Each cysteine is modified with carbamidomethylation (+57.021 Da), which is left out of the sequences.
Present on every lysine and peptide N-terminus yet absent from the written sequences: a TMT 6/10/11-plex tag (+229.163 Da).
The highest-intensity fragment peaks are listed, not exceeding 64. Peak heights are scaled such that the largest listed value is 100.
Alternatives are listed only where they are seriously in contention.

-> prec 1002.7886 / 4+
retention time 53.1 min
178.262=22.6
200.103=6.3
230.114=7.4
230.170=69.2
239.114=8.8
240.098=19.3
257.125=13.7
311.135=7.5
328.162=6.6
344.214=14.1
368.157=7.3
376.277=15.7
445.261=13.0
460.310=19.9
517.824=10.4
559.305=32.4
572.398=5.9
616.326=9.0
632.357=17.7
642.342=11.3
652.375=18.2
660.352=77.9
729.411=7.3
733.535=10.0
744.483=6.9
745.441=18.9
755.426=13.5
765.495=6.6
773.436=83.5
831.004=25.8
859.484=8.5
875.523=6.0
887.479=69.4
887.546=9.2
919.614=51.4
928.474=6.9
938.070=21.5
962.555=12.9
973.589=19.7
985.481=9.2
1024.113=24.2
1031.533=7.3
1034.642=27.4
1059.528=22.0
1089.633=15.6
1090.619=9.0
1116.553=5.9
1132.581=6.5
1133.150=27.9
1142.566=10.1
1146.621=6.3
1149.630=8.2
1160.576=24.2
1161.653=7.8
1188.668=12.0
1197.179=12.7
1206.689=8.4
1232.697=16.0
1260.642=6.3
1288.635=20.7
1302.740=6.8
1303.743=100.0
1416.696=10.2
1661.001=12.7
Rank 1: NTNTINN[Deamidated]GTQQQAQSMTATIKPGDDWKK (secure)
PTMs: deamidation on N7
Backbone bonds with an ion: 25 of 27
Protein match: Probable ATP-dependent RNA helicase DDX6 (Ddx6, G3I5T3)
Location: 47-74
Organism: Cricetulus griseus
Order taken from the database: N7-G8, G23-D24
Peak identities:
178.262=22.6 ?
200.103=6.3 int(QA)
230.114=7.4 int(TQ)
230.170=69.2 cleaved tag
239.114=8.8 ?
240.098=19.3 ?
257.125=13.7 int(QQ)
311.135=7.5 ?
328.162=6.6 int(QQA)
344.214=14.1 b1
368.157=7.3 ?
376.277=15.7 y1
445.261=13.0 b2
460.310=19.9 y3^2
517.824=10.4 y4^2
559.305=32.4 b3
572.398=5.9 int(TIK)
616.326=9.0 ?
632.357=17.7 a4
642.342=11.3 b4-H2O
652.375=18.2 y7^2
660.352=77.9 b4
729.411=7.3 ?
733.535=10.0 y2
744.483=6.9 ?
745.441=18.9 a5
755.426=13.5 b5-H2O
765.495=6.6 ?
773.436=83.5 b5
831.004=25.8 y8^2
859.484=8.5 a6
875.523=6.0 ?
887.479=69.4 b6
887.546=9.2 y9^2
919.614=51.4 y3
928.474=6.9 int(PGDDWK)
938.070=21.5 y10^2
962.555=12.9 ?
973.589=19.7 y11^2
985.481=9.2 b7-NH3
1024.113=24.2 y12^2
1031.533=7.3 a8
1034.642=27.4 y4
1059.528=22.0 b8
1089.633=15.6 y13^2
1090.619=9.0 ?
1116.553=5.9 ?
1132.581=6.5 a9
1133.150=27.9 y14^2
1142.566=10.1 b9-H2O
1146.621=6.3 ?
1149.630=8.2 ?
1160.576=24.2 b9
1161.653=7.8 ?
1188.668=12.0 ?
1197.179=12.7 y15^2
1206.689=8.4 y6
1232.697=16.0 y16^2
1260.642=6.3 a10
1288.635=20.7 b10
1302.740=6.8 ?
1303.743=100.0 y7
1416.696=10.2 b11
1661.001=12.7 y8

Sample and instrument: organism=Cricetulus griseus. Experimental condition: tmt channels: CHO-K1-IgG cells, CHL-YN-IgG cells, lung tissue (triplicates); fraction: 12. The peptides come from proteins digested with trypsin. The mass spectrometer used was Orbitrap Fusion Lumos, with HCD as the fragmentation method.